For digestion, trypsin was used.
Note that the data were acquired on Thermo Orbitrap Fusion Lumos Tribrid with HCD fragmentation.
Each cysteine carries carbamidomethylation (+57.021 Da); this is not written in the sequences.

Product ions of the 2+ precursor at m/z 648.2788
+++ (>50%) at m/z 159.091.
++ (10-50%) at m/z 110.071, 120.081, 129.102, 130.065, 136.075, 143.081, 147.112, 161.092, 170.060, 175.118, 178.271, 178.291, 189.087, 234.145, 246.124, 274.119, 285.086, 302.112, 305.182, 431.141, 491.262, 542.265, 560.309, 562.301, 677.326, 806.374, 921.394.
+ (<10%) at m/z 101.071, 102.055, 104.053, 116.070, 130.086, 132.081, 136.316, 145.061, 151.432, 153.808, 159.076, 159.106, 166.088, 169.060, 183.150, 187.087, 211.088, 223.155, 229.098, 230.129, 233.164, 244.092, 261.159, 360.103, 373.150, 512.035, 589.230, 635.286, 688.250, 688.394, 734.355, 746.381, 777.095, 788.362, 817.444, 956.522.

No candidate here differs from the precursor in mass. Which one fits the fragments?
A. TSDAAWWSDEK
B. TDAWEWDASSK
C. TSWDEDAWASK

C
Ion types: b and y; matched: 3 for A, 2 for B and 9 for C.

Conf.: high, 99%
Identified fragments: 159.091 -> immonium W | 921.394 -> y8 | 161.092 -> a2 | 305.182 -> y3 | 491.262 -> y4 | 234.145 -> y2 | 431.141 -> internal DEDA | 129.102 -> y1-H2O | 189.087 -> b2 | 677.326 -> y6 | 806.374 -> y7 | 562.301 -> y5 | 147.112 -> y1 | 246.124 -> internal SW-CO | 302.112 -> internal WD | 274.119 -> internal SW | 360.103 -> internal DED | 102.055 -> immonium E | 788.362 -> y7-H2O | 373.150 -> internal DAW | 159.076 -> internal AS | 130.086 -> y1-NH3